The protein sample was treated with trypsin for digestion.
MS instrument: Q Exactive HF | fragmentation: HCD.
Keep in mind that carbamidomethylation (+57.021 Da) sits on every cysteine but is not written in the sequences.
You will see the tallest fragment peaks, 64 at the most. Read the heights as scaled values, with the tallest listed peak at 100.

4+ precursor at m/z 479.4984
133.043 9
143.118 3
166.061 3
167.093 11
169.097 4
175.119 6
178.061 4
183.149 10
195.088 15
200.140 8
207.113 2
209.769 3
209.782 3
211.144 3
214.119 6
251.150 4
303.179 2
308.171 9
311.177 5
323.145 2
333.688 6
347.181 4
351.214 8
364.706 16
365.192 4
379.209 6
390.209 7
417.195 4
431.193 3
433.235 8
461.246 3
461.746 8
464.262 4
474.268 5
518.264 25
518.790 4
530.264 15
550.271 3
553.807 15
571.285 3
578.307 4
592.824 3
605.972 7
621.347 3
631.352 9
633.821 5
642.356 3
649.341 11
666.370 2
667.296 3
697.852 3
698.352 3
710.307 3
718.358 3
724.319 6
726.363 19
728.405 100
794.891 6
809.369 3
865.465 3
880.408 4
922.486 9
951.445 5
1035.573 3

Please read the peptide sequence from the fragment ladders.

Precursor record: m/z 479.4984 | charge 4+ | neutral mass 1913.964 Da.

y ions: C-terminus first, starting mass water plus a proton (19.018):
y1 175.119: +156.101 = R
y 303.179: +128.060 = possibly Q, or A + G (order not shown)
y 390.209: +87.030 = S
y 461.246: +71.037 = A
y 518.264: +57.018 = G
y 631.352: +113.088 = L/I
y 728.405: +97.053 = P
y 865.465: +137.060 = H
y 922.486: +57.021 = G
y 1035.573: +113.087 = L/I
Delta (MH+ - last y): 879.40 = a gap, left open

b series (read from the N-terminus; start 1.007, a proton):
b2 214.119: +213.112 = possibly G + R, or N + V (order not shown)
b4 464.262: +250.143 = possibly H + L/I (order not shown)
b 578.307: +114.045 = possibly N, or G + G
b 649.341: +71.034 = A
b 809.369: +160.028 = C(+57.02)
b 880.408: +71.039 = A

Result: <gap 213.112><gap 250.143><gap 114.045>ACALGHPLGAS<gap 128.060>R, incomplete where a mass is shown. I and L are not distinguished.

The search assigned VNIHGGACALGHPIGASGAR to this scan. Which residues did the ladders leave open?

VN accounts for the 213.112 gap (calc. 213.111).
IH accounts for the 250.143 gap (calc. 250.143).
GG accounts for the 114.045 gap (calc. 114.043).
GA accounts for the 128.060 gap (calc. 128.059).
The peptide's calculated mass is 1913.964 Da.

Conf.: 99%
Fragment annotation:
728.405 y8+
518.264 y6+
726.363 y16++
364.706 y8++
530.264 y17+++
553.807 y12++
195.088 internal-HG
167.093 internal-HG-CO
649.341 b7+
183.149 internal-PI-CO
308.171 internal-IHG
631.352 y7+
133.043 immonium C(cam)
922.486 y10+
433.235 y9++
461.746 y10++
605.972 y19+++
390.209 y4+
794.891 y17++
379.209 internal-ALGH
214.119 b2+
175.119 y1+
633.821 y13++
251.150 internal-IH
578.307 b6+
464.262 b4+
880.408 b9+
365.192 internal-NIH
621.347 a7+
698.352 y15++ iso1
809.369 b8+
865.465 y9+
211.144 internal-PI
1035.573 y11+
461.246 y5+
697.852 y15++
303.179 y3+
323.145 internal-HGGA